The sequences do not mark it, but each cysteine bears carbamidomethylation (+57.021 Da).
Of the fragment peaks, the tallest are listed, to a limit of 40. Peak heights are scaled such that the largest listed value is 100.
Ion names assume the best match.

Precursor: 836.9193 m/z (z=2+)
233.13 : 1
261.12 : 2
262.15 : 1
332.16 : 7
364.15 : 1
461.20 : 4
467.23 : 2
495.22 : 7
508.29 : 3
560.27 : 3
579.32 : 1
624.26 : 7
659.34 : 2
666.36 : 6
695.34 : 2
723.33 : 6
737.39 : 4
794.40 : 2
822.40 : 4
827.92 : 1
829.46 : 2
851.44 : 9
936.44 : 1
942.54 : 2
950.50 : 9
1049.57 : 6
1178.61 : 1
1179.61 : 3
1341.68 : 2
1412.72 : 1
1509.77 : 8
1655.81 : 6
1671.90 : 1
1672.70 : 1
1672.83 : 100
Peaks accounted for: 233.13 (a2), 261.12 (b2), 262.15 (y2), 332.16 (b3), 364.15 (int AYE), 461.20 (int PAYE), 467.23 (a4), 495.22 (b4), 508.29 (y4), 560.27 (int PAYEV), 579.32 (y5), 624.26 (b5), 659.34 (int PAYEVV), 666.36 (y6), 695.34 (a6), 723.33 (b6), 737.39 (y7), 822.40 (b7), 827.92 (precursor-18^2), 851.44 (y8), 936.44 (b8), 950.50 (y9), 1049.57 (y10), 1178.61 (y11), 1341.68 (y12), 1412.72 (y13), 1509.77 (y14), 1672.83 (precursor)
Leading candidate: YPAYEVVNASAFVSR - 99%
Calculated mass: 1671.8257 Da
Share of listed intensity explained: 92%
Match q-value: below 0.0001
Organism: Caulobacter vibrioides
Observed mass: 1671.824 Da

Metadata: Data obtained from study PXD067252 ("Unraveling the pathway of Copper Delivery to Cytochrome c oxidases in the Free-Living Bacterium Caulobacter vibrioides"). Taxon: Caulobacter vibrioides NA1000. Sample conditions: strain: NA1000; material: whole cells. The proteins had been digested by trypsin. Instrument | timsTOF Pro.